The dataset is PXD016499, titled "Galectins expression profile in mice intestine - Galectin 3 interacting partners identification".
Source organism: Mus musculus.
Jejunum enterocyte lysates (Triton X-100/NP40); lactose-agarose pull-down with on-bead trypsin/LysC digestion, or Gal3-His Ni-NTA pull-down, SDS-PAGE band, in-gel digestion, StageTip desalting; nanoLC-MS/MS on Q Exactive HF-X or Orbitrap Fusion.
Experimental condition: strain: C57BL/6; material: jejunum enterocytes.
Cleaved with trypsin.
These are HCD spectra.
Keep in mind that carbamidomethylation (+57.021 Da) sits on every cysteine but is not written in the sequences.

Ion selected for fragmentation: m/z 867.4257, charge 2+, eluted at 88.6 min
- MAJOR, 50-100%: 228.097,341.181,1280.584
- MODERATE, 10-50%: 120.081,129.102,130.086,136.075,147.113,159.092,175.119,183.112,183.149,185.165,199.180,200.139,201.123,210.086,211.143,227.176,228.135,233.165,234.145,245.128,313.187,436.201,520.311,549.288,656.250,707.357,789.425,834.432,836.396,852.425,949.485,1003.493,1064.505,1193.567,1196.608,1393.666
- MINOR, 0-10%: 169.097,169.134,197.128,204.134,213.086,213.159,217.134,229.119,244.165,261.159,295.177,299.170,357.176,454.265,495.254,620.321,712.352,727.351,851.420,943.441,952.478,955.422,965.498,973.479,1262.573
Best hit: (+42.01)-ANLISEDIESAISDSK
How sure: 85%
Alternative assignments: something else (prob. 15%)
Precursor error: +0.1 ppm
Intensity explained: 53%
Bond coverage: 12 of 15
Protein's organism: Mus musculus
Residues the ladder does not order: A1-N2, S5-E6, S13-D14
Annotation: {"129.102": "y1-H2O", "130.086": "y1-NH3", "147.113": "y1", "183.112": "int IS-H2O", "199.180": "int LI-CO", "200.139": "int NL-CO", "201.123": "int IS", "210.086": "b2-H2O", "227.176": "int LI", "228.097": "b2", "228.135": "int NL", "229.119": "int DI", "234.145": "y2", "313.187": "a3", "341.181": "b3", "436.201": "y4", "454.265": "b4", "549.288": "y5", "620.321": "y6", "707.357": "y7", "836.396": "y8", "949.485": "y9", "1064.505": "y10", "1262.573": "y12-H2O", "1280.584": "y12", "1393.666": "y13"}